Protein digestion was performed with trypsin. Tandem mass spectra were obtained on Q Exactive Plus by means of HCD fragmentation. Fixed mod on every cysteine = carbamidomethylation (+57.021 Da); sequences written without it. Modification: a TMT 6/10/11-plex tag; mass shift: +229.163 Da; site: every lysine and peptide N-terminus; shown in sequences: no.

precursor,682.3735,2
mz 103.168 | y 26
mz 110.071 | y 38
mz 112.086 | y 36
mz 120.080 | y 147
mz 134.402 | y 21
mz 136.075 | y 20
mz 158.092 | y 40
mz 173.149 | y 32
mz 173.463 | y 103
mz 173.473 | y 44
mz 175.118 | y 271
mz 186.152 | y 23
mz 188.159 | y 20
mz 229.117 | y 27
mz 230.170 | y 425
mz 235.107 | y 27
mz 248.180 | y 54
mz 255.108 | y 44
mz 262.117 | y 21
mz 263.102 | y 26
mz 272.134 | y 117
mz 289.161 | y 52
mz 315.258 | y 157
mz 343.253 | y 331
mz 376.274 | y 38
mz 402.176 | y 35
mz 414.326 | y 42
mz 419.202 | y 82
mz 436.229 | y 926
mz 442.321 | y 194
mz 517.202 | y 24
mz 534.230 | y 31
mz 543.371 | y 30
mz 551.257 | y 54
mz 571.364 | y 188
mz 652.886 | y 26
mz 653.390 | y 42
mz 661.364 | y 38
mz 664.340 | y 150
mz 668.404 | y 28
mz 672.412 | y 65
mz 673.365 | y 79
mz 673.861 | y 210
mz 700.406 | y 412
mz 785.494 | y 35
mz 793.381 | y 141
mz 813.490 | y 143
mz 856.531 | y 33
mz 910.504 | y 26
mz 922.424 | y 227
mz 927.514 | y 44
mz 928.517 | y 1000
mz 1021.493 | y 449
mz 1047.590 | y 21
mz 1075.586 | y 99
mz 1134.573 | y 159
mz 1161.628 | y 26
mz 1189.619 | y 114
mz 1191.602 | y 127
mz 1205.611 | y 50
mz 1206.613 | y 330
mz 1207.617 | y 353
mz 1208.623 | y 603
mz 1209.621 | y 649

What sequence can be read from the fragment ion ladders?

The 2+ precursor at m/z 682.3735 corresponds to a neutral mass of 1362.732 Da.

Reading the y ions from the C-terminus, with water plus a proton (19.018) as the start:
y1 175.118: +156.100 = R
y2 289.161: +114.043 = N
y3 436.229: +147.068 = F
y4 551.257: +115.028 = D
y5 664.340: +113.083 = L/I
y6 793.381: +129.041 = E
y7 922.424: +129.043 = E
y8 1021.493: +99.069 = V
Beyond the last y ion, up to the whole peptide (MH+): 342.25 = L/I with the terminal +229.16

The b-ion series, read from the N-terminus, with a start of 1.007 (one proton):
b1 343.253: +342.246 = L/I with the terminal +229.16
b2 442.321: +99.068 = V
b3 571.364: +129.043 = E
b4 700.406: +129.042 = E
b5 813.490: +113.084 = L/I
b6 928.517: +115.027 = D
b7 1075.586: +147.069 = F
b8 1189.619: +114.033 = N
Remainder from the last b ion to MH+ minus water: 156.11 = R

Match = LVEEIDFNR, mass (calc.) = 1362.735 Da. The steps do not tell L from I, so the letters chosen there are not shown by the ladders.

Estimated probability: 0.99
Fragment assignments:
m/z 112.086: immonium R-17
m/z 120.080: immonium F
m/z 158.092: y1-17
m/z 175.118: y1
m/z 229.117: int. VE
m/z 230.170: whole tag
m/z 235.107: int. DF-28
m/z 262.117: int. FN
m/z 263.102: int. DF
m/z 272.134: y2-17
m/z 289.161: y2
m/z 315.258: a1
m/z 343.253: b1
m/z 414.326: a2
m/z 419.202: y3-17
m/z 436.229: y3
m/z 442.321: b2
m/z 534.230: y4-17
m/z 543.371: a3
m/z 551.257: y4
m/z 571.364: b3
m/z 664.340: y5
m/z 672.412: a4
m/z 673.365: precursor-18^2
m/z 673.861: precursor-17^2
m/z 700.406: b4
m/z 785.494: a5
m/z 793.381: y6
m/z 813.490: b5
m/z 910.504: b6-18
m/z 922.424: y7
m/z 928.517: b6
m/z 1021.493: y8
m/z 1047.590: a7
m/z 1075.586: b7
m/z 1161.628: a8
m/z 1189.619: b8